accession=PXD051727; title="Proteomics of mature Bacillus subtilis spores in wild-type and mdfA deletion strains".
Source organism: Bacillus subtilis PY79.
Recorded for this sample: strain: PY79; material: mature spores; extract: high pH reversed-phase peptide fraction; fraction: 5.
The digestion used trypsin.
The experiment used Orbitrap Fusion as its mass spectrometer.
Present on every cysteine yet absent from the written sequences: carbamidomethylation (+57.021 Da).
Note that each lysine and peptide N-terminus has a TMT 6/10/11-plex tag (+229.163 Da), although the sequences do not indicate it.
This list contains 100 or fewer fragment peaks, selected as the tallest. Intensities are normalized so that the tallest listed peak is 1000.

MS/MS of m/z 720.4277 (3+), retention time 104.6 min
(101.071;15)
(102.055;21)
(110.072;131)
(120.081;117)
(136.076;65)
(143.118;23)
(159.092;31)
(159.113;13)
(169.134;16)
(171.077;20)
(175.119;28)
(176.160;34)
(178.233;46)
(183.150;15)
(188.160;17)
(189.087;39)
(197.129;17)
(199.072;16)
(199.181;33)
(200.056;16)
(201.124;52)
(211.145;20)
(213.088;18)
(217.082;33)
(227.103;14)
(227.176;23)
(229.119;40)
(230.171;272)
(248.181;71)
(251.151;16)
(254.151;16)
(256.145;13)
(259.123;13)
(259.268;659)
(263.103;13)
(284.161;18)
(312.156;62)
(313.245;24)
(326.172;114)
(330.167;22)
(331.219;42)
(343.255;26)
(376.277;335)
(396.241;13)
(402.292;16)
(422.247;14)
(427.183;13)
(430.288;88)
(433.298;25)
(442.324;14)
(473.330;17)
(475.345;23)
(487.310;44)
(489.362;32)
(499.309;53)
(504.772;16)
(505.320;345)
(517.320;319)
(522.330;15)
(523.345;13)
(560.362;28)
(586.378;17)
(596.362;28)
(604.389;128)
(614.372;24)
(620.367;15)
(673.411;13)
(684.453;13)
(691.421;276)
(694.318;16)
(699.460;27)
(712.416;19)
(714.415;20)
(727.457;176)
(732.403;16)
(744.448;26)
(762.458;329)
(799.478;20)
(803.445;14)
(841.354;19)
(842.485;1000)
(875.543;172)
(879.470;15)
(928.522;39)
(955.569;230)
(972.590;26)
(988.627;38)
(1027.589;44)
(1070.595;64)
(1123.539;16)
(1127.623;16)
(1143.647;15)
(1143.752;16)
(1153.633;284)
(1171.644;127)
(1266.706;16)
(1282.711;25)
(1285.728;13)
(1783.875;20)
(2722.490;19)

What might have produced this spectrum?
TVSPLDIDTIIASVEK - 99%

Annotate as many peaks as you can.
102.055 -> imm E; 183.150 -> internal PL-28; 189.087 -> internal DT-28; 199.072 -> internal DT-18; 199.181 -> internal II-28; 201.124 -> internal LD-28; 211.145 -> internal PL; 217.082 -> internal DT; 227.176 -> internal II; 229.119 -> internal LD; 230.171 -> tag ion; 284.161 -> internal VSP; 312.156 -> internal IDT-18; 326.172 -> internal PLD; 330.167 -> internal IDT; 331.219 -> b1; 376.277 -> y1; 402.292 -> a2; 430.288 -> b2; 487.310 -> y2-18; 499.309 -> b3-18; 505.320 -> y2; 517.320 -> b3; 586.378 -> y3-18; 596.362 -> b4-18; 604.389 -> y3; 614.372 -> b4; 673.411 -> y4-18; 691.421 -> y4; 699.460 -> a5; 727.457 -> b5; 744.448 -> y5-18; 762.458 -> y5; 842.485 -> b6; 875.543 -> y6; 955.569 -> b7; 988.627 -> y7; 1070.595 -> b8; 1143.647 -> a9; 1153.633 -> b9-18; 1171.644 -> b9

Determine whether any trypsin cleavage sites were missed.
Count: 0.

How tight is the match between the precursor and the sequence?
+5.1 ppm, based on a calculated m/z of 720.4240.

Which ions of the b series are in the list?
b1, b2, b3, b4, b5, b6, b7, b8 and b9.

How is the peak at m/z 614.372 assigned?
m/z 614.372 corresponds to b4, i.e. the first 4 residues (TVSP), charge 1+.